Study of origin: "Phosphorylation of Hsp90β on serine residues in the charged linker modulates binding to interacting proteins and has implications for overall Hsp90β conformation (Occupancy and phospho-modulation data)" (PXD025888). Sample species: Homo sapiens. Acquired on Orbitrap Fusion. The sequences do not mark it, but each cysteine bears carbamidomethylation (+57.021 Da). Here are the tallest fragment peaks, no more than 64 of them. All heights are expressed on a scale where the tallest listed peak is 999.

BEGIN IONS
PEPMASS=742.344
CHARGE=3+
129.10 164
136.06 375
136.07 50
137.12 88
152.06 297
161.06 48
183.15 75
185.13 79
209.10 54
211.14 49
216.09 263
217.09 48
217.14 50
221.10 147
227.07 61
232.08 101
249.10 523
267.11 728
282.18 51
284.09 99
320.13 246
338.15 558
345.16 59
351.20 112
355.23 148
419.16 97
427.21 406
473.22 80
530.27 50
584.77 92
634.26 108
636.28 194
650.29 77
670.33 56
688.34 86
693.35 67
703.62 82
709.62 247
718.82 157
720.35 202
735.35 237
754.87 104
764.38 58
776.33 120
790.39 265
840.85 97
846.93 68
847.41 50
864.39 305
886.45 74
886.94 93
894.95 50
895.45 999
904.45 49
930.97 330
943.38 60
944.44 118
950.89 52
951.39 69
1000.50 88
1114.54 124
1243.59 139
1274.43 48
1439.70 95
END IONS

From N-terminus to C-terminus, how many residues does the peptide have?
18 residues long.

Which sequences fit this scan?
* EHAPLAS(ph)PVENK(+8)EVYQCR(+10)	99%

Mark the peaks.
mz,ion
136.07,imm. Y
183.15,internal PL-CO
185.13,y1
209.10,internal HA
211.14,internal PL
249.10,b2-H2O
267.11,b2
282.18,internal APL
320.13,b3-H2O
338.15,b3
345.16,y2
473.22,y3
530.27,b5-H2O
636.28,y4
688.34,b7-H3PO4
720.35,y11++
735.35,y5
754.87,y12-H3PO4++
790.39,y13-H3PO4++
846.93,y14-H3PO4++
864.39,y6
895.45,y15-H3PO4++
930.97,y16-H3PO4++
944.44,y15++
1000.50,y7
1114.54,y8
1243.59,y9
1439.70,y11

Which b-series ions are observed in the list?
b2 and b3.

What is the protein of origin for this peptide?
Zinc finger and BTB domain-containing protein 21 (ZBTB21, Q9ULJ3), residues 708 to 725.

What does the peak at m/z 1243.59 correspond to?
The ion at m/z 1243.59 is y9, corresponding to the last 9 residues (ENKEVYQCR), charge 1+.

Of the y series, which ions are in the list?
y1, y2, y3, y4, y5, y6, y7, y8, y9, y11 and y15.